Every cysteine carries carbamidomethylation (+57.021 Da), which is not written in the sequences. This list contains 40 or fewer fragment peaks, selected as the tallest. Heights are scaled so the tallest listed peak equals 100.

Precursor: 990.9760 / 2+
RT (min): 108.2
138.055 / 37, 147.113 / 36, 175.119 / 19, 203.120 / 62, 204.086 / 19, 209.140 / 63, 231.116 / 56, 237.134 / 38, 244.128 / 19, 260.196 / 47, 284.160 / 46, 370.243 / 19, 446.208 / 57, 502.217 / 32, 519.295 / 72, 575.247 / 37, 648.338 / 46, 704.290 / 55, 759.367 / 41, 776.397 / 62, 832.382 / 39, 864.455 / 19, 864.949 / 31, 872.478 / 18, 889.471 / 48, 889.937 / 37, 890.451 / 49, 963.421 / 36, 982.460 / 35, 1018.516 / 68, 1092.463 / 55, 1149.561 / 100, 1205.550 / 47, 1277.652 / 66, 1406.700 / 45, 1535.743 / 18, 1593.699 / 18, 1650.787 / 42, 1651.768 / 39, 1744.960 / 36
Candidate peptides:
1. AMKDEEKMELQEMQLK	50%
2. AMKDEEKMEIQEMQLK	50%
Fragment matches (top candidate):
| m/z | ion |
|---|---|
| 147.11 | y1 |
| 244.13 | internal KD |
| 260.20 | y2 |
| 370.24 | y3-H2O |
| 446.21 | b4 |
| 502.22 | internal KDEE |
| 519.30 | y4 |
| 575.25 | b5 |
| 648.34 | y5 |
| 704.29 | b6 |
| 759.37 | y6-NH3 |
| 776.40 | y6 |
| 832.38 | b7 |
| 889.47 | y7 |
| 889.94 | y14²⁺ |
| 963.42 | b8 |
| 982.46 | precursor-NH3²⁺ |
| 1018.52 | y8 |
| 1092.46 | b9 |
| 1149.56 | y9 |
| 1205.55 | b10 |
| 1277.65 | y10 |
| 1406.70 | y11 |
| 1535.74 | y12 |
| 1593.70 | b13 |
| 1650.79 | y13 |

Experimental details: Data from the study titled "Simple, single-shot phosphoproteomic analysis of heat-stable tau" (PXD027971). Species listed for the study: Macaca mulatta and Rattus norvegicus. Sample conditions: material: dorsolateral prefrontal cortex; time: 19.5 years of age; age group: aged, low tau phosphorylation; extract: heat-stable fraction, total lysate (unenriched). Protease for the digest: trypsin. Mass spectrometer: Q Exactive.